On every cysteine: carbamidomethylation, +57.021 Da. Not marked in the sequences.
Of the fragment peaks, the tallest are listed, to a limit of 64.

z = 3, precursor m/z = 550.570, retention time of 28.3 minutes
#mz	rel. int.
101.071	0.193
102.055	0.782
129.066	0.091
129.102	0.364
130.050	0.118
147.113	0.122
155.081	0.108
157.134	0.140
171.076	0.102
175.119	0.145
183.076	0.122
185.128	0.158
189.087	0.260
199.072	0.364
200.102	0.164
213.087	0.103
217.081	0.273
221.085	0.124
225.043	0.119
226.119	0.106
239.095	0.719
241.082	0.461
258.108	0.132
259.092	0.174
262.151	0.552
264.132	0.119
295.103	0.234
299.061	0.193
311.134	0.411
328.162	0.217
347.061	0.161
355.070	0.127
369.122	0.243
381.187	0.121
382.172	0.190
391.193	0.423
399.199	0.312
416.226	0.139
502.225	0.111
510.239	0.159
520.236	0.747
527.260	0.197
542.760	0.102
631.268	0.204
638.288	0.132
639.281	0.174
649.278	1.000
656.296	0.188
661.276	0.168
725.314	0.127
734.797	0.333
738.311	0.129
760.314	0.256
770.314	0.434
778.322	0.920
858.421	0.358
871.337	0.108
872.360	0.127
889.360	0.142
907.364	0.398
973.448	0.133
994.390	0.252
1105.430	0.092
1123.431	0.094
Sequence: QAQAQESEEEEESR
Confidence: very high, 99%
Alternatives: none
Modified residues: none
Formula: C63H100N20O32
Monoisotopic mass: 1648.6813 Da
Bonds covered: 12 of 13
Protein match: DnaJ homolog subfamily C member 17 (DNAJC17, Q9NVM6)
Position in protein: 106-119
Species: Homo sapiens
Neutral mass: 1648.688 Da
Stretches of unproven order: Q1-A2
Assigned peaks: y5 at 649.278 | y6 at 778.322 | E immonium at 102.055 | y4 at 520.236 | y2 at 262.151 | internal EE-H2O at 241.082 | y3 at 391.193 | b3-NH3 at 311.134 | y7 at 907.364 | internal ES-H2O at 199.072 | b4 at 399.199 | internal ES at 217.081 | internal ES-CO at 189.087 | y6-H2O at 760.314 | y8 at 994.390 | b3 at 328.162 | y5-H2O at 631.268 | b5 at 527.260 | a1 at 101.071 | b4-NH3 at 382.172 | b6 at 656.296 | internal EE at 259.092 | b6-NH3 at 639.281 | b2 at 200.102 | y1 at 175.119 | y7-H2O at 889.360 | b6-H2O at 638.288 | internal QE at 258.108 | b8 at 872.360 | b7-H2O at 725.314 | b2-NH3 at 183.076 | b4-H2O at 381.187 | y4-H2O at 502.225 | y9 at 1123.431 | y9-H2O at 1105.430

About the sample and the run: This sample is of Homo sapiens origin. Recorded for this sample: material: prostate tissue, FFPE radical prostatectomy; extract: whole cell protein extract, FASP digest; method: super-SILAC spike-in, SAX fractionation, Q Exactive. For digestion, trypsin was used. Dissociation method: HCD.